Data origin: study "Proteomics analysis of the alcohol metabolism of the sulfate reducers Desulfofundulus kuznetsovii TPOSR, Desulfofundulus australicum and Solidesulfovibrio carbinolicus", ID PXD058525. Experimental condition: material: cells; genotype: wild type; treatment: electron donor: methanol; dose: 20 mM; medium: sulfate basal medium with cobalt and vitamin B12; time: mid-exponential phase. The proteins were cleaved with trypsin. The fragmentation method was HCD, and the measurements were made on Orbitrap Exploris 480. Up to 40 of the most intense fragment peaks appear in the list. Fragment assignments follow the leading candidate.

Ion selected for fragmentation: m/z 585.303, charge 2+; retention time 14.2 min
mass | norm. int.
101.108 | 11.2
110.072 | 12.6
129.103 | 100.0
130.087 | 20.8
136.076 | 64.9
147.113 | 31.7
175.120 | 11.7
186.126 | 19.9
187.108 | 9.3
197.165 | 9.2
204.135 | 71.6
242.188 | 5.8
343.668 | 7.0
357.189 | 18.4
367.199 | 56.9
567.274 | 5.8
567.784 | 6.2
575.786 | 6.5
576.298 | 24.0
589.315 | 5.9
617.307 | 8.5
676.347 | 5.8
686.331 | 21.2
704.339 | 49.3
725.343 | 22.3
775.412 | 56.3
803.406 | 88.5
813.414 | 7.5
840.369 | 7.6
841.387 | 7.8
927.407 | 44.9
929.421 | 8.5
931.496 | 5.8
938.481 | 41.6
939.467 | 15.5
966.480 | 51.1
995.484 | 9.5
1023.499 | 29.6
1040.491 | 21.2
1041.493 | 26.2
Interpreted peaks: y(1) (147.11); y(2) (204.14); y(3) (367.20); y(7) (813.41); b(3) (357.19); b(5) (617.31); b(6) (704.34); b(7) (803.41); b(8) (966.48); b(9) (1023.50); y(1)-H2O (129.10); y(1)-NH3 (130.09); y(2)-H2O (186.13); y(2)-NH3 (187.11); y(9)-H2O (995.48); b(6)-H2O (686.33); b(6)-H2O^2 (343.67); a(5) (589.32); a(6) (676.35); a(7) (775.41); a(8) (938.48); parent-H2O^2 (576.30); imm K (101.11); imm Y (136.08)
Peptide: RAEPYSVYGK (prob. 99%)
PTMs: none; Share of listed intensity explained: 79%; Order not shown by the fragments: R1-E3, P4-Y5